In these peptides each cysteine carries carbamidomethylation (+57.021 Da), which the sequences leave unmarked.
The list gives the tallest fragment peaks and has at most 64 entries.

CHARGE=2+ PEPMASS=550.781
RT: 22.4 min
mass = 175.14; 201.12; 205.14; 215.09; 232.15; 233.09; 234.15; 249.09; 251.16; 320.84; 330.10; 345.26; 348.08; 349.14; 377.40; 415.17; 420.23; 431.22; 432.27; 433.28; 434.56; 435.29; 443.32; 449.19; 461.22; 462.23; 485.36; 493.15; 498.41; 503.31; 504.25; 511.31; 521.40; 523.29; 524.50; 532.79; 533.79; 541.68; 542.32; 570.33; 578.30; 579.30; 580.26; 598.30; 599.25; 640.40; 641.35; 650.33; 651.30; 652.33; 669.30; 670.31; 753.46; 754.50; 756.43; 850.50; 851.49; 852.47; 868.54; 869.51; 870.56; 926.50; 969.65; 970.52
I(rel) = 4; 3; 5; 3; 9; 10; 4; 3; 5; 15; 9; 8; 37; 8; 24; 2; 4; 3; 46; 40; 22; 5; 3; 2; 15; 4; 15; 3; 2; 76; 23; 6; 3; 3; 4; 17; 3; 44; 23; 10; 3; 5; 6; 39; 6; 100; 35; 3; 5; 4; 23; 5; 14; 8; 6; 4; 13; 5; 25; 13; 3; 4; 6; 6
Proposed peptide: MTDIHASIGR
Confidence: high, 99%
Modifications: none | Elemental formula: C45H77N15O15S | Stretches of unproven order: none
Identified fragments: {"y6": 640.40, "y5": 503.31, "y4": 432.27, "parent-H2O^2+": 541.68, "b5": 598.30, "b3": 348.08, "y6 13C": 641.35, "y8": 868.54, "y7^2+": 377.40, "b6": 669.30, "y5 13C": 504.25, "y9^2+ or y5-H2O": 485.36, "y6^2+": 320.84, "b4": 461.22, "y7": 753.46, "y8-NH3 or b8-H2O": 851.49, "a5": 570.33, "b2": 233.09, "y2": 232.15, "b3-H2O": 330.10, "y7 13C": 754.50, "y3": 345.26, "b5-H2O": 580.26, "b7": 756.43, "y9": 969.65, "b5 13C": 599.25, "b6 13C": 670.31, "a2": 205.14, "b6-H2O": 651.30, "b9": 926.50, "y1": 175.14, "b4 13C": 462.23, "y8-H2O": 850.50, "b4-H2O": 443.32, "y4-NH3": 415.17}

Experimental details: In terms of species, the sample is from Cutibacterium granulosum DSM 20700. The sample was digested using trypsin. Data were collected with CID fragmentation on Orbitrap Fusion Lumos. Fragment m/z values are accurate only to about 0.5.